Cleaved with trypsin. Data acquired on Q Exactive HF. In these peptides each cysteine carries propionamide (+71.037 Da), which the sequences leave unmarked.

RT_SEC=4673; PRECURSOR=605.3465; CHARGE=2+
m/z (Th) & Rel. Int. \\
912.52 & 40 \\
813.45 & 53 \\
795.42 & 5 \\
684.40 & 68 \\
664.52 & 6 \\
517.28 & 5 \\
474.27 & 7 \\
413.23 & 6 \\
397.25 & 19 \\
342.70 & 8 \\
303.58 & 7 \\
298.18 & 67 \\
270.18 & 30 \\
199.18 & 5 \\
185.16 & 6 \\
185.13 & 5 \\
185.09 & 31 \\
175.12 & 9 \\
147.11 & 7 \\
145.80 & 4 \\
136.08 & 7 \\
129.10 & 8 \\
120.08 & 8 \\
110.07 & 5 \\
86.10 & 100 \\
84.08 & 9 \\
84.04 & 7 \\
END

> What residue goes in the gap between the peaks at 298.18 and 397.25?
The distance between the peaks is 99.07, which fits the residue mass of valine (V), 99.07.

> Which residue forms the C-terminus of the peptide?
Arginine (R)

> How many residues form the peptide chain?
Number of residues: 11.

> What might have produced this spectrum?
- (ac)-AALVEPLGLER (99%)

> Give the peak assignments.
immonium E-H2O (84.04); immonium L/I (86.10); y1 (175.12); b2 (185.09); int. AL (185.13); a3 (270.18); b3 (298.18); y6++ (342.70); b4 (397.25); y4 (474.27); y6 (684.40); y7 (813.45); y8 (912.52)

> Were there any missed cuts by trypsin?
None present.

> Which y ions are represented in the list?
y1, y4, y6, y7 and y8.